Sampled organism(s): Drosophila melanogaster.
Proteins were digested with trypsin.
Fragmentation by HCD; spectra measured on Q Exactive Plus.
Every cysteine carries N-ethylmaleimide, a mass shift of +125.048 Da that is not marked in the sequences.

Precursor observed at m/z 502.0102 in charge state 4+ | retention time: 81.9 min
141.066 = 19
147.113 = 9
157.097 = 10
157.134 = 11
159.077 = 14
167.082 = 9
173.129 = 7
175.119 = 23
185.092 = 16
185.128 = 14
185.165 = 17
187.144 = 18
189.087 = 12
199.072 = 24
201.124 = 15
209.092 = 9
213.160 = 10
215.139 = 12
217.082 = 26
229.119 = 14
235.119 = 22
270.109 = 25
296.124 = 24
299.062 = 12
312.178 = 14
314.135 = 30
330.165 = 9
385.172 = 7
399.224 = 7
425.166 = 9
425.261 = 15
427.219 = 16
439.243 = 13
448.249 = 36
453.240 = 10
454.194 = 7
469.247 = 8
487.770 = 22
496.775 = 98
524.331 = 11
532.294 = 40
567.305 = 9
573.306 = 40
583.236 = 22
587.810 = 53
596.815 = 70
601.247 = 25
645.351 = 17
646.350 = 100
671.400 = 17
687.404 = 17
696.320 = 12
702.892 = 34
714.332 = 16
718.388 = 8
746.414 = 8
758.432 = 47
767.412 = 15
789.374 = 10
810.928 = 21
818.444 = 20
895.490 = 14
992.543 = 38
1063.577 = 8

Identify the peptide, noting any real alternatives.
ASEPSEIVEAPHSFVIHR
Probability: 0.99

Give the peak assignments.
141.07 -> b2-H2O, 157.10 -> internal-PS-CO, 159.08 -> b2, 167.08 -> internal-PS-H2O, 175.12 -> y1, 185.09 -> internal-PS, 185.17 -> internal-IV-CO, 189.09 -> internal-SE-CO, 199.07 -> internal-SE-H2O, 201.12 -> internal-VE-CO, 213.16 -> internal-IV, 217.08 -> internal-SE, 229.12 -> internal-VE, 235.12 -> internal-PH, 270.11 -> b3-H2O, 296.12 -> internal-SEP-H2O, 312.18 -> y2, 314.14 -> internal-SEP, 330.17 -> internal-SEI, 385.17 -> b4, 425.26 -> y3, 427.22 -> internal-PSEI, 439.24 -> y7-H2O^2, 448.25 -> y7^2, 454.19 -> b5-H2O, 487.77 -> y8-H2O^2, 496.78 -> y8^2, 524.33 -> y4, 532.29 -> y9^2, 573.31 -> y15^3, 583.24 -> b6-H2O, 587.81 -> y10-H2O^2, 596.82 -> y10^2, 601.25 -> b6, 646.35 -> y11^2, 671.40 -> y5, 696.32 -> b7-H2O, 702.89 -> y12^2, 714.33 -> b7, 758.43 -> y6, 767.41 -> y13^2, 810.93 -> y14^2, 895.49 -> y7, 992.54 -> y8, 1063.58 -> y9

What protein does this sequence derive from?
Protein Peter pan (ppan, Q9VDE5), residues 18 to 35.

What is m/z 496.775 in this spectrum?
The identity of the m/z 496.775 peak is y8^2: the last 8 residues (PHSFVIHR), charge 2+.

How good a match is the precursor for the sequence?
Calculated m/z: 502.0089; error: +2.6 ppm.

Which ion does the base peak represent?
The m/z 646.350 peak is y11^2, meaning the last 11 residues (VEAPHSFVIHR), charge 2+.